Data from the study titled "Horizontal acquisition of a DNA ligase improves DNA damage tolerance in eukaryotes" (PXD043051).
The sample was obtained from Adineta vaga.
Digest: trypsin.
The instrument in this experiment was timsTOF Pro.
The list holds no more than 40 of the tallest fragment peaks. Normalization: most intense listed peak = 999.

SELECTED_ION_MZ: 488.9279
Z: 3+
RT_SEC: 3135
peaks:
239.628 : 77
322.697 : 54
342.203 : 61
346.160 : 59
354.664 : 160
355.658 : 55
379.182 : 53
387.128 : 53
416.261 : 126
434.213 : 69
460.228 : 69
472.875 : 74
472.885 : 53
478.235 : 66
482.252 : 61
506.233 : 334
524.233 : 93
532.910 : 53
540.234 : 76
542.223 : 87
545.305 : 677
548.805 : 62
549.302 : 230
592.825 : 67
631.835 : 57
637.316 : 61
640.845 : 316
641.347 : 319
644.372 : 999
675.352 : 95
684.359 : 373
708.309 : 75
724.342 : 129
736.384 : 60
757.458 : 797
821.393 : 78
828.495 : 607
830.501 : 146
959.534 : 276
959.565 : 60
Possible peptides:
1. PSPSHMALVELQR (99%)
PTMs: none | Elemental formula: C63H105N19O19S | Monoisotopic mass: 1463.7555 Da | Precursor error: +4.4 ppm | Bond coverage: 9 of 12 | Observed mass: 1463.762 Da | Termini: one end was not made by the enzyme
Ion assignments: 416.261 y3 +LQR | 545.305 y4 +E | 644.372 y5 +V | 757.458 y6 +L | 828.495 y7 +A | 959.534 y8 +M | 548.805 y9++ +H | 640.845 y11++ +PS | 684.359 y12++ +S | 506.233 b5 | 708.309 b7 +MA | 354.664 b7++ | 821.393 b8 +L | 631.835 y11-H2O++ | 675.352 y12-H2O++ | 637.316 b12-NH3++ | 342.203 int. LVE | 524.233 int. PSHMA | 641.347 y11++ isotope